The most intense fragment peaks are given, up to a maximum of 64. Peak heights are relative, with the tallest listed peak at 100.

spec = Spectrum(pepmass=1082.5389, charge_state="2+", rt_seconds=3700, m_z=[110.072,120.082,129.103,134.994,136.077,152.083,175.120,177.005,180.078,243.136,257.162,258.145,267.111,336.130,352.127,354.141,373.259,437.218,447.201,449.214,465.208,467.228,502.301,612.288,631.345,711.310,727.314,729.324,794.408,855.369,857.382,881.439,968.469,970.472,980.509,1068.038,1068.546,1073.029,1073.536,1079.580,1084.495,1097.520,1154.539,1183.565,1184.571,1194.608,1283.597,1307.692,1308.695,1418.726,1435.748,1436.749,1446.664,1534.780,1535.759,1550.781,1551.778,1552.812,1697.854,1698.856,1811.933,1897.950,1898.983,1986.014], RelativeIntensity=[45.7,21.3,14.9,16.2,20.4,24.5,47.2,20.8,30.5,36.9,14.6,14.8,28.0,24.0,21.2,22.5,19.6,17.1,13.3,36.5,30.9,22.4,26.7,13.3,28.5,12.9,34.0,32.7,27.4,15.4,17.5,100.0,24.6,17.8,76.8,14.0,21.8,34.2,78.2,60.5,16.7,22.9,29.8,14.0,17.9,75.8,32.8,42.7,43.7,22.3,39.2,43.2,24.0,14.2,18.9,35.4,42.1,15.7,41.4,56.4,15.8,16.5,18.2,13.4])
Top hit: (ac)-HSSIFDQLDVVSYEEVVR (99%)
Mass error: +6.9 ppm; Share of listed intensity explained: 69%; Cleavages seen: 16 of 17; Protein match: 55 kDa erythrocyte membrane protein (MPP1, Q00013); Residues: 259-276
Peaks accounted for: 110.072: immonium H, 120.082: immonium F, 136.077: immonium Y, 152.083: a1, 175.120: y1, 180.078: b1, 257.162: y2-17, 267.111: b2, 336.130: b3-18, 354.141: b3, 373.259: y3, 449.214: b4-18, 467.228: b4, 502.301: y4, 631.345: y5, 711.310: b6-18, 729.324: b6, 794.408: y6, 857.382: b7, 881.439: y7, 970.472: b8, 980.509: y8, 1073.536: p-18(2+), 1079.580: y9, 1184.571: b10, 1194.608: y10, 1307.692: y11, 1308.695: y11 M+1, 1418.726: y12-17, 1435.748: y12, 1436.749: y12 M+1, 1550.781: y13, 1551.778: y13 M+1, 1697.854: y14, 1698.856: y14 M+1, 1897.950: y16

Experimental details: The sample is from Homo sapiens. Proteolysis: trypsin. Precursors were fragmented using HCD.